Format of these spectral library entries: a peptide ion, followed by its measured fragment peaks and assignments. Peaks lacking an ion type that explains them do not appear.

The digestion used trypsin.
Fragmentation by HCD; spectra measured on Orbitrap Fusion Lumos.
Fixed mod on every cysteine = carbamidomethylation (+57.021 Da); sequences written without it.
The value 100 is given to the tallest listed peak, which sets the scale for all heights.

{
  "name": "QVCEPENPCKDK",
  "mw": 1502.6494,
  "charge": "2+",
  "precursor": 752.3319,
  "mz": [133.043, 200.139, 210.123, 228.133, 262.139, 290.079, 341.144, 371.137, 386.184, 388.164, 494.230, 499.196, 500.180, 517.207, 638.767, 647.316, 670.273, 688.300, 743.325, 743.821, 761.359, 839.332, 987.453, 1116.496, 1259.502, 1276.525],
  "intensity": [4, 17, 4, 11, 5, 12, 3, 11, 3, 4, 6, 6, 3, 6, 11, 15, 4, 3, 54, 100, 7, 3, 50, 9, 3, 23],
  "ion": ["imm(C(cam))", "a2", "b2-18", "b2", "y2", "internal CE", "internal PEN", "b3-17", "internal PCK", "b3", "y8^2+", "b4-18", "b4-17", "b4", "y10^2+", "y5", "b11-18^2+", "y11^2+", "precursor-18^2+", "precursor-17^2+", "y6", "b7-18", "y8", "y9", "y10-17", "y10"]
}
Match confidence: 99%